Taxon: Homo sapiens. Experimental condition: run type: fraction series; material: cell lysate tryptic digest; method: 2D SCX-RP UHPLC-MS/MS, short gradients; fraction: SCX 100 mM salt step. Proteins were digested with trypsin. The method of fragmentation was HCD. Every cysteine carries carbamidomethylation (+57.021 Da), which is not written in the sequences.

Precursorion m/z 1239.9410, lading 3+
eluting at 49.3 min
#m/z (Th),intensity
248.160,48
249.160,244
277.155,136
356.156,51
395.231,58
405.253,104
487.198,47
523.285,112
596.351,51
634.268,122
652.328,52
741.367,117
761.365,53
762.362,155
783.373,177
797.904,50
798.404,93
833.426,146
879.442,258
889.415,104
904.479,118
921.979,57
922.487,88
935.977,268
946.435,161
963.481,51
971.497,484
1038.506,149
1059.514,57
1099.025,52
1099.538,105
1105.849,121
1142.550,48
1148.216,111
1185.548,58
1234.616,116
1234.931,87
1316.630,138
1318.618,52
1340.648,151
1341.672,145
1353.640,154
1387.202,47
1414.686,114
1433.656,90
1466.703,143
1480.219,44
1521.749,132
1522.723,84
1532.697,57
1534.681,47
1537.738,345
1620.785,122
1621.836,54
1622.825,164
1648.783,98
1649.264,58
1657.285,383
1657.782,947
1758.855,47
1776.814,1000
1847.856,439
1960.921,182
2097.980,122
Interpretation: YLKPSGNMFPTIGDVHLAPFTDEQLYMEQFTK (99%)
Elemental formula: C171H253N39O50S2
Monoisotopic mass: 3716.7895 Da
Error: +3.1 ppm
Matched intensity: 66%
Backbone bonds with an ion: 17 of 31
Protein: Histone-arginine methyltransferase CARM1 (CARM1, Q86X55)
Location: 278-309
Order taken from the database: Y1-L2, P4-F9, P10-D14, P19-F20, T21-D22, E23-Q24, T31-K32
Annotated peaks: y2 248.160; a2 249.160; b2 277.155; internal-PSGN 356.156; y3 395.231; b3 405.253; internal-PSGNM 487.198; y4 523.285; internal-PSGNMF 634.268; y5 652.328; b14++ 761.365; y6 783.373; b16++ 879.442; b17++ 935.977; y7 946.435; b18++ 971.497; b9 1038.506; y8 1059.514; y18++ 1099.025; y10 1316.630; y23++ 1340.648; b14 1521.749; y12 1532.697; b15 1620.785; y29-NH3++ 1648.783; y29++ 1657.285; y29++ iso1 1657.782; y14 1776.814; y15 1847.856; y16 1960.921; y17 2097.980